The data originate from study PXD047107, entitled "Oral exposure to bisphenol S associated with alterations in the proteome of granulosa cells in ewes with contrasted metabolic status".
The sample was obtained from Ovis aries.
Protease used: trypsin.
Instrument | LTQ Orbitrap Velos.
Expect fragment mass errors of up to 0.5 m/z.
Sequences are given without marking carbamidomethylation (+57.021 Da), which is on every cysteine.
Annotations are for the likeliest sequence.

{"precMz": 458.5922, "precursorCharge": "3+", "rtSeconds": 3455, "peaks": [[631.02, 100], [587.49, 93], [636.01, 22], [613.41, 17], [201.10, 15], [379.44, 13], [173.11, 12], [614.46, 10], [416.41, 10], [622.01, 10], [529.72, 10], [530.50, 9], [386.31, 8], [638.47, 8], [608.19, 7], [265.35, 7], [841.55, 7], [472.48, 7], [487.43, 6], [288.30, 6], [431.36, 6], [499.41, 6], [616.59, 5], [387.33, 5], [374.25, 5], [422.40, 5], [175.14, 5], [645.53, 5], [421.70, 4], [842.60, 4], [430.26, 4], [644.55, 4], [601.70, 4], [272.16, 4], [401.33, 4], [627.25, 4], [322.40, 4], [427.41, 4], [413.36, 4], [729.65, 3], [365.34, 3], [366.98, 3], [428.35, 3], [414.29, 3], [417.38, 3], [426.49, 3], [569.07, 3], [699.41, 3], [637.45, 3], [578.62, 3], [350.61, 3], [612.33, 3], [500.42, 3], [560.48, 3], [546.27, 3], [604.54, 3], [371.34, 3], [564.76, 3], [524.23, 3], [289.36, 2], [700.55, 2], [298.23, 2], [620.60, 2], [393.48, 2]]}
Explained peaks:
a2	173.11
y1	175.14
b2	201.10
y3	374.25
y10-H2O+++ or y10-NH3+++	386.31
b4	431.36
y4	487.43
y9++	529.72
y10++	587.49
y5	616.59
y11-H2O++	622.01
y11++	631.02
b6	645.53
y6	729.65
Ranking:
1. LSDDTLLEIAKR (firm, 99%)
Formula: C59H104N16O21
Theoretical neutral mass: 1372.7562 Da
Precursor mass error: -1.0 ppm
Intensity explained: 53%
Neutral mass: 1372.755 Da
Order taken from the database: T5-L6, A10-K11